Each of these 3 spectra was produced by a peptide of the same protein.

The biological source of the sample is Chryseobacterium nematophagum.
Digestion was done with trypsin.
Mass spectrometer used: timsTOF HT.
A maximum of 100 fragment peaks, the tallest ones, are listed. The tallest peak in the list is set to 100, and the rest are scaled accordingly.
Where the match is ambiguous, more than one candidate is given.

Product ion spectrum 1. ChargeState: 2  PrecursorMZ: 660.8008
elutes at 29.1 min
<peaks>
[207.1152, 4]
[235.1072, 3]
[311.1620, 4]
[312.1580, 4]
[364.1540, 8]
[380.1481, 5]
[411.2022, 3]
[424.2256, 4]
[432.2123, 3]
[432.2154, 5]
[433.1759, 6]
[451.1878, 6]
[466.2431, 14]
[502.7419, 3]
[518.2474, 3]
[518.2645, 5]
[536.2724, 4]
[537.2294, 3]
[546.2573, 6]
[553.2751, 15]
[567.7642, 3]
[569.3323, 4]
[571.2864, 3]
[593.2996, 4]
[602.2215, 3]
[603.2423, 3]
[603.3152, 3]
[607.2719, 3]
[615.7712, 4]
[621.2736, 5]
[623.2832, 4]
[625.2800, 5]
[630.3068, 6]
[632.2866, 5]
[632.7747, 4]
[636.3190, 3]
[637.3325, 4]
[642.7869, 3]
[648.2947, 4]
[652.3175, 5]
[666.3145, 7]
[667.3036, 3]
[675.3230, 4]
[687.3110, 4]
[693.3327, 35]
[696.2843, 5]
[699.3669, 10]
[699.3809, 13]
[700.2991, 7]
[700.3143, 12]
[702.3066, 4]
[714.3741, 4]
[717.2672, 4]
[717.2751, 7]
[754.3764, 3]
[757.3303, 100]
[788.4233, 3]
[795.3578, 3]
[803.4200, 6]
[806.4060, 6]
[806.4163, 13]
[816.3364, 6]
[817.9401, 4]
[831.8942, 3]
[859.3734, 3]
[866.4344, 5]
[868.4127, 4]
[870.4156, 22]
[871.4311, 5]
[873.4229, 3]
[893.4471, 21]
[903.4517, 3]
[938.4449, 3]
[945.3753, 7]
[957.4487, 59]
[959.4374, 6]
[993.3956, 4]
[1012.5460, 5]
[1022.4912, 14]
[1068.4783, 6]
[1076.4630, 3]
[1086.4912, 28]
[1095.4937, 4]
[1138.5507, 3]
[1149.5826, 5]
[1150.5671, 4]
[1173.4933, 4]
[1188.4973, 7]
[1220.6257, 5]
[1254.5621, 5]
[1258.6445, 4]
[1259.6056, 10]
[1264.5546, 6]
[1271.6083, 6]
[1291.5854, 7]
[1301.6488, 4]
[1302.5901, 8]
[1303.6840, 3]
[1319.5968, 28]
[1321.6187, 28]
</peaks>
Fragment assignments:
mz,ion
466.2431,y4
553.2751,y5
700.3143,y6
757.3303,y7
870.4156,y8
957.4487,y9
1086.4912,y10
625.2800,y11^2
235.1072,b2
364.1540,b3
451.1878,b4
693.3327,y7-CH4SO
806.4163,y8-CH4SO
893.4471,y9-CH4SO
1022.4912,y10-CH4SO
1068.4783,y10-H2O
433.1759,b4-H2O
546.2573,b5-H2O
207.1152,a2
380.1481,internal YES
Call: AYESLGM[+15.9949]SGFSR, probability 0.99

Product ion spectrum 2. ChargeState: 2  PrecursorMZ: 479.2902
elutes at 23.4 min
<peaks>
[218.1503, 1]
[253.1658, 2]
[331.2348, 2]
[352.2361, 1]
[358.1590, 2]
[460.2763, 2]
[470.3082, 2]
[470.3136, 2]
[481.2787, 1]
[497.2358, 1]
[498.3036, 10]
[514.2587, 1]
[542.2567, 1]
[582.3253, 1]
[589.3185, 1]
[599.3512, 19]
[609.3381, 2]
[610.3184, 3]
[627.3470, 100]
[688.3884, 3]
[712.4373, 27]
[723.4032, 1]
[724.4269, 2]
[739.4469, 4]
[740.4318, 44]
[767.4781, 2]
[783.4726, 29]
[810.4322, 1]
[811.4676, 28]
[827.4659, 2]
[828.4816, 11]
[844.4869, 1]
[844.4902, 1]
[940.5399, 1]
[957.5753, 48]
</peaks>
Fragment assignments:
mz,ion
218.1503,y2
331.2348,y3
460.2763,y4
589.3185,y5
688.3884,y6
844.4902,y7
498.3036,b4
627.3470,b5
740.4318,b6
811.4676,b7
827.4659,y7-NH3
253.1658,b2-NH3
352.2361,b3-NH3
481.2787,b4-NH3
609.3381,b5-H2O
610.3184,b5-NH3
723.4032,b6-NH3
470.3082,a4
599.3512,a5
712.4373,a6
783.4726,a7
957.5753,prec
358.1590,internal VEE
514.2587,internal RVEE
Call: IRVEEIAK, probability 0.99

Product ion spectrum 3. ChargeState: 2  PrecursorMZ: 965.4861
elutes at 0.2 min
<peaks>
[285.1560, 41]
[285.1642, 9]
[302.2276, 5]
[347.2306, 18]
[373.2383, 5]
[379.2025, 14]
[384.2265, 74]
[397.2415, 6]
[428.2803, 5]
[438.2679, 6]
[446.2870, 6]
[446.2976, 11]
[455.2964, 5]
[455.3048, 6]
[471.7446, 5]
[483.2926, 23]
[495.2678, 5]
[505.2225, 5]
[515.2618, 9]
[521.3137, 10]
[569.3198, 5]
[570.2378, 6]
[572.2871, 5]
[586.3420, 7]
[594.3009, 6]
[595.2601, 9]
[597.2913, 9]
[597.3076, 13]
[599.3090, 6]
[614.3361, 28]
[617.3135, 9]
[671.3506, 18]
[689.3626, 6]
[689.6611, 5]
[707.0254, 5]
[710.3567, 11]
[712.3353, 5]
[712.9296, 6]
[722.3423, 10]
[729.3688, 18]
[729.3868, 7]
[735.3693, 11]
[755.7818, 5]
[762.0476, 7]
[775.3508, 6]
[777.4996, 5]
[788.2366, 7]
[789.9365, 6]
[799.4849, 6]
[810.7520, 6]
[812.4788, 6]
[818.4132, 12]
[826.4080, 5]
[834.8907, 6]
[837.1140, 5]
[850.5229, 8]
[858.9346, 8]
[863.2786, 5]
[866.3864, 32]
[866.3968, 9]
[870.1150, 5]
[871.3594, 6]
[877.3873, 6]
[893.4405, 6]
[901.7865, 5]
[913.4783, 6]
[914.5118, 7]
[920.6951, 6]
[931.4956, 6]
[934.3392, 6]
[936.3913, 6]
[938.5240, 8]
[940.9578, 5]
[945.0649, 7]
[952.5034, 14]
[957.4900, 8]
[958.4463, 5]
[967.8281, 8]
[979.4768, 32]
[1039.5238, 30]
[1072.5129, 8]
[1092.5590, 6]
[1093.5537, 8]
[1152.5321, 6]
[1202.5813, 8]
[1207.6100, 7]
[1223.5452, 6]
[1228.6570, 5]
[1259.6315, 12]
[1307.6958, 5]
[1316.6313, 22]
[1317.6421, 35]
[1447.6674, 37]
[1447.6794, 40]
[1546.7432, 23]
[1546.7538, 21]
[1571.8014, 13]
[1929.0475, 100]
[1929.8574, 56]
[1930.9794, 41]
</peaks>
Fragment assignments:
mz,ion
347.2306,y3
446.2976,y4
952.5034,y8
1039.5238,y9
1202.5813,y10
1259.6315,y11
1316.6313,y12
1447.6794,y13
1546.7432,y14
858.9346,y16^2
285.1560,b3
384.2265,b4
483.2926,b5
614.3361,b6
671.3506,b7
428.2803,y4-H2O
597.3076,b6-NH3
710.3567,b8-H2O
455.2964,a5
586.3420,a6
1317.6421,y12 13C
Call: NVAVVMGGYSDEYVVSLK, probability 0.99

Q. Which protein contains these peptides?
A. D-alanine--D-alanine ligase (ddl, A0A3M7LDL0).

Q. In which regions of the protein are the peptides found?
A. NVAVVMGGYSDEYVVSLK (5-22), IRVEEIAK (254-261), AYESLGMSGFSR (263-274).

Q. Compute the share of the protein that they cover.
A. 38/329 residues (12%).